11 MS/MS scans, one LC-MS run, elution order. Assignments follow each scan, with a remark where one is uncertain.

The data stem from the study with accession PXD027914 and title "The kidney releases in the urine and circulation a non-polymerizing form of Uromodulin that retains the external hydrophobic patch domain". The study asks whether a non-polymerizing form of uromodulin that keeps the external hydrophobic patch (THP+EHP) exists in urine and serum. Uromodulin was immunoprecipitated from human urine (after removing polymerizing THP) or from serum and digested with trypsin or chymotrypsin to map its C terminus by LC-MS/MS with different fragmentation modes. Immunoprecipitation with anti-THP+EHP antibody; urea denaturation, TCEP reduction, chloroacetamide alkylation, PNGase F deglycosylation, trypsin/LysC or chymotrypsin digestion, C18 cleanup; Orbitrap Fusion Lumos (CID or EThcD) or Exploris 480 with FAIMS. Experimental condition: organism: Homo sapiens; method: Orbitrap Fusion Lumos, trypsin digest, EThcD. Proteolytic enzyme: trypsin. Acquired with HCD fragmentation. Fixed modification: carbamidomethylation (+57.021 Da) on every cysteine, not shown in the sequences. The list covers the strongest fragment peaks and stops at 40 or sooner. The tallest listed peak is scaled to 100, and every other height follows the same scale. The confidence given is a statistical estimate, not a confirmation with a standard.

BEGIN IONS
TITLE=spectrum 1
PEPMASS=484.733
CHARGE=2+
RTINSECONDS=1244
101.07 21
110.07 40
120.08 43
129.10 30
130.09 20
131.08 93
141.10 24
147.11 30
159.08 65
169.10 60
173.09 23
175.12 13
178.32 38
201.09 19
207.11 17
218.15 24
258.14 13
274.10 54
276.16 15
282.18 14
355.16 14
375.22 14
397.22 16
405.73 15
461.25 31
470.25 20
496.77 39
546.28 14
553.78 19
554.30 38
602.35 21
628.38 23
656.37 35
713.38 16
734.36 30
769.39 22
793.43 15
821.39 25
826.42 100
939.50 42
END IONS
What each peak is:
110.07  imm H
120.08  imm F
175.12  y1
207.11  a2
546.28  y4
734.36  y6
821.39  y7
Putative peptide: FSSTAHYR, 75%

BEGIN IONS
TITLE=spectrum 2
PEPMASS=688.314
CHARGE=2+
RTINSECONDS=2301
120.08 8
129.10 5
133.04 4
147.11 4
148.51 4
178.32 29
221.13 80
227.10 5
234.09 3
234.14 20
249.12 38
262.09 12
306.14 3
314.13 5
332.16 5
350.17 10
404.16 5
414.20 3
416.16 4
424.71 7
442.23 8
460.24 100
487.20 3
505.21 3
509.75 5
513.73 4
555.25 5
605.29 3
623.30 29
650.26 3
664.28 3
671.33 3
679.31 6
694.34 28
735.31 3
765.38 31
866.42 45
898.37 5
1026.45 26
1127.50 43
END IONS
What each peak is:
129.10  y1-H2O
147.11  y1
234.14  y2
679.31  parent-NH3++
1026.45  b9
Putative peptide: DLNGVSYYNDSK isolated at M+1, 30%

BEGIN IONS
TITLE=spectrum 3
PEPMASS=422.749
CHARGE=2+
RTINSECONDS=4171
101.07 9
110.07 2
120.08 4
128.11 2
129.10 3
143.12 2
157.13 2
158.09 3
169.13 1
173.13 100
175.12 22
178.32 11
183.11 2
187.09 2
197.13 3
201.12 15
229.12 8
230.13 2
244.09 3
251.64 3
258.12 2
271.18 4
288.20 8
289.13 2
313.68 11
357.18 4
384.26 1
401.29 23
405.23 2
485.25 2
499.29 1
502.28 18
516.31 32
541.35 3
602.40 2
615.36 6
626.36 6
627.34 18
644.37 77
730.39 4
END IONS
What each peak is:
101.07  imm Q
158.09  y1-NH3
173.13  a2
175.12  y1
183.11  b2-H2O
201.12  b2
229.12  int(DL)
244.09  int(QD)
271.18  y2-NH3
288.20  y2
313.68  y5-H2O++
357.18  int(LQD)
384.26  y3-NH3
401.29  y3
499.29  y4-NH3
516.31  y4
626.36  y5-H2O
627.34  y5-NH3
644.37  y5
Putative peptide: SLQDLLR, 99%
Calculated mass: 843.4814 Da
Residues whose order the peaks leave open: S1-L2

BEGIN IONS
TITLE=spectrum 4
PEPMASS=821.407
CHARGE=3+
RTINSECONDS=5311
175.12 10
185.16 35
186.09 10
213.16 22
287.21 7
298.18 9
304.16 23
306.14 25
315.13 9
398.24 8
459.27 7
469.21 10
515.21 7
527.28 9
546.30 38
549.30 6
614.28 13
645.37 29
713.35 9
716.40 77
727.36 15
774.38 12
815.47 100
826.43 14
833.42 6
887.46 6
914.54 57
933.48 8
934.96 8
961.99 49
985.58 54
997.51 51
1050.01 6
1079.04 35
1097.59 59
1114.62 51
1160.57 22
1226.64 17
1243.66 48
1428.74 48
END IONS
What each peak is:
175.12  y1
304.16  y2
306.14  b2
469.21  b3
833.42  y15++
933.48  y17++
961.99  y18++
997.51  y19++
1079.04  y20++
1160.57  y21++
Putative peptide: (+43.01)-VYYAGSLVRPGGNSELHTVDER, 30%

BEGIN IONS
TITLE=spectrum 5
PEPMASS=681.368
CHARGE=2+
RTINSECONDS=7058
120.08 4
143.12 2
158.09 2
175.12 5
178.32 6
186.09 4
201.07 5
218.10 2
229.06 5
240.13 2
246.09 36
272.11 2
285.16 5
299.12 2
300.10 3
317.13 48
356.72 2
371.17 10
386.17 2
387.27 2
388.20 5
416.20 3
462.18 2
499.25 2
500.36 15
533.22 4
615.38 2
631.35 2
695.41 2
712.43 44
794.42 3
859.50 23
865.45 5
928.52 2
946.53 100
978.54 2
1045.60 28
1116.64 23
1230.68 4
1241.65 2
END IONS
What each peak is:
120.08  imm F
158.09  y1-NH3
175.12  y1
186.09  int(NA)
218.10  a2
229.06  b2-NH3
246.09  b2
285.16  int(NAV)
299.12  b3-H2O
300.10  b3-NH3
317.13  b3
356.72  y6++
387.27  y3
388.20  a4
416.20  b4
500.36  y4
615.38  y5
695.41  y6-NH3
712.43  y6
859.50  y7
928.52  y8-H2O
946.53  y8
1045.60  y9
1116.64  y10
1230.68  y11
Putative peptide: MNAVSFPDILVR, 99%
Calculated mass: 1360.7173 Da
Residues whose order the peaks leave open: L10-V11

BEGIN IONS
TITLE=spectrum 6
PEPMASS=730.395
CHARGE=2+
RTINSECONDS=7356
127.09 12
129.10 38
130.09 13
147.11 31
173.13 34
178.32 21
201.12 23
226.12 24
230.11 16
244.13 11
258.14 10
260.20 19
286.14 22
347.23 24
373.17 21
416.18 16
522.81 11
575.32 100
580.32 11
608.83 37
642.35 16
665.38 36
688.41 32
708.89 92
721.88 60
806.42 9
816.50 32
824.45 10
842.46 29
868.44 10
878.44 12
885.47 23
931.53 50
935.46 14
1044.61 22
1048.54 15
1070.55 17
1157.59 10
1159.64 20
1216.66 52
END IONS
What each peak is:
129.10  y1-H2O
130.09  y1-NH3
147.11  y1
173.13  int(SL-CO)
201.12  int(SL)
226.12  b2-H2O
244.13  b2
260.20  y2
286.14  int(LGD)
347.23  y3
416.18  b4
522.81  y9++
575.32  y5
580.32  y10++
608.83  y11++
665.38  y12++
688.41  y6
721.88  parent-NH3++
816.50  y7
868.44  b8-NH3
885.47  b8
931.53  y8
1044.61  y9
1159.64  y10
1216.66  y11
Putative peptide: (+43.01)-SLGDLDKLPMSLK, 85%
Calculated mass: 1458.7752 Da
Residues whose order the peaks leave open: P9-M10

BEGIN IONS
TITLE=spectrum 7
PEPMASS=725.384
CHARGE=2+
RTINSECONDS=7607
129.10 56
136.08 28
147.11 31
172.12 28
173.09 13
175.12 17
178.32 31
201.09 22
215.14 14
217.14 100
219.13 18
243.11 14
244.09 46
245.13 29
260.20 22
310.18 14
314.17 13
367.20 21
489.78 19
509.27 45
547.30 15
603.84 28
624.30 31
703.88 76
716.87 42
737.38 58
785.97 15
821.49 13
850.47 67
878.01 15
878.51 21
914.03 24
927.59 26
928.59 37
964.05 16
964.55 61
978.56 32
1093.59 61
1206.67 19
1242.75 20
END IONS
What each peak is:
129.10  y1-H2O
136.08  imm Y
147.11  y1
244.09  b2
310.18  y2
367.20  y3
489.78  y9++
509.27  y5
547.30  y10++
603.84  y11++
624.30  y6
716.87  parent-NH3++
737.38  y7
850.47  y8
978.56  y9
1093.59  y10
1206.67  y11
Putative peptide: (+43.01)-AELDKLLDAAGYK, 85%
Calculated mass: 1448.7511 Da
Residues whose order the peaks leave open: A1-E2

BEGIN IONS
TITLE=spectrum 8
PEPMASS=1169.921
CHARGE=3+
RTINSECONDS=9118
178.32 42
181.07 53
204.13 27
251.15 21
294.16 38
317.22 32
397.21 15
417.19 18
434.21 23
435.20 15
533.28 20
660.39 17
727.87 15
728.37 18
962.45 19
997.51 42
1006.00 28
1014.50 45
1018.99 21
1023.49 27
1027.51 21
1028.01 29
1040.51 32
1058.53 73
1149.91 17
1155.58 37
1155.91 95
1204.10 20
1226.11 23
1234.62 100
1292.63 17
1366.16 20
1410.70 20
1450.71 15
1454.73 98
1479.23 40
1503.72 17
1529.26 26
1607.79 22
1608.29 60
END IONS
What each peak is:
181.07  b1
204.13  y2
294.16  b2
317.22  y3
397.21  int(PGLE)
434.21  b4-H2O
533.28  b5-H2O
660.39  y6
727.87  y14++
728.37  y14++ 13C
962.45  b18-NH3++
1018.99  b19-NH3++
1027.51  b19++
1028.01  b19++ 13C
1040.51  b10
1058.53  y10
1226.11  y23-NH3++
1234.62  y23++
1450.71  y27++
1454.73  y14
1479.23  y28++
1607.79  b15
Putative peptide: (+43.01)-HLGTVGGLFDPQGERGEFIPGLEPEGDETIIGK, 35%

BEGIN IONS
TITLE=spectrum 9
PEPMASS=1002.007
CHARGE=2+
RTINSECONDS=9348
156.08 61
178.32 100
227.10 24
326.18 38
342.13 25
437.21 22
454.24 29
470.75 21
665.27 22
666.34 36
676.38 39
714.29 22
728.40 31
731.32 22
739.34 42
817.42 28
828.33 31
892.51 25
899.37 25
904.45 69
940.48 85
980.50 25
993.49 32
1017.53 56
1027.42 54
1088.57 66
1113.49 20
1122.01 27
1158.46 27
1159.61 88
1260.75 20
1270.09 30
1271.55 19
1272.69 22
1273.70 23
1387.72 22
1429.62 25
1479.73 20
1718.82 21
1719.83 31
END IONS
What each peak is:
156.08  y1
326.18  y3
437.21  y4-NH3
454.24  y4
714.29  b6-NH3
731.32  b6
817.42  y7
904.45  y8
993.49  parent-NH3++
1017.53  y9
1088.57  y10
1159.61  y11
1272.69  y12
1273.70  y12 13C
1387.72  y13
1718.82  y16
1719.83  y16 13C
Putative peptide: (+43.01)-KLSDEDIAAISSYIQGLH, 40%; or (+43.01)-KLSDEDIAALSSYIQGLH, 40%
Mass alone cannot separate the I and L versions.

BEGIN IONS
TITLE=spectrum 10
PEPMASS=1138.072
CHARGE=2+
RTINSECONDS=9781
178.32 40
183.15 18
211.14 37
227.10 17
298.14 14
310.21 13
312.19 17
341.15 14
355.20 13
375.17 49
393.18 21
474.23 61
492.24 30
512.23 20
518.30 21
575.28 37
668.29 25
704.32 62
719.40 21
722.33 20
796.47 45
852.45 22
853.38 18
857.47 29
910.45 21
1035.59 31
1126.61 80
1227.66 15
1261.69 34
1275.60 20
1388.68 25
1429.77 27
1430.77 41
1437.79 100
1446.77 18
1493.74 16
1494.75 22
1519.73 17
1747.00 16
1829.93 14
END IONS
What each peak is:
310.21  b3-H2O
1275.60  y12
1388.68  y13
Putative peptide: LTLNDETVLECDLAVLADGGR isolated at M+1, 55%; or M(+15.99)QWRRLLLEHSSFDTPSR, 15%; or LVLNDETTLECDLAVLADGGR isolated at M+1, 5%
More than one sequence is compatible with the scan.

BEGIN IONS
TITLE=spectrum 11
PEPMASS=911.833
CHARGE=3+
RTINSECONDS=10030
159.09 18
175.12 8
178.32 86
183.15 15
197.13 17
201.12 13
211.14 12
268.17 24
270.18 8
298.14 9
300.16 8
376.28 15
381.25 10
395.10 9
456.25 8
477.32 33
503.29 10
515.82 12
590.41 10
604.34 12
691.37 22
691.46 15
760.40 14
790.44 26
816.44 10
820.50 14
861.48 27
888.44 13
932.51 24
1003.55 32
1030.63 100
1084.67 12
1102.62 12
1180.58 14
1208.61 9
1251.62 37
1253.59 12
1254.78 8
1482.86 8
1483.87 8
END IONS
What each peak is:
175.12  y1
268.17  int(PVA)
381.25  int(IPVA)
503.29  y5
604.34  y6
691.37  y7
790.44  y8
816.44  b14++
861.48  y9
932.51  y10
1003.55  y11
1102.62  y12
1251.62  b10
1482.86  y16
1483.87  y16 13C
Putative peptide: (+43.01)-TESLKPYEFIPVALVAAAVSTGTGIR, 35%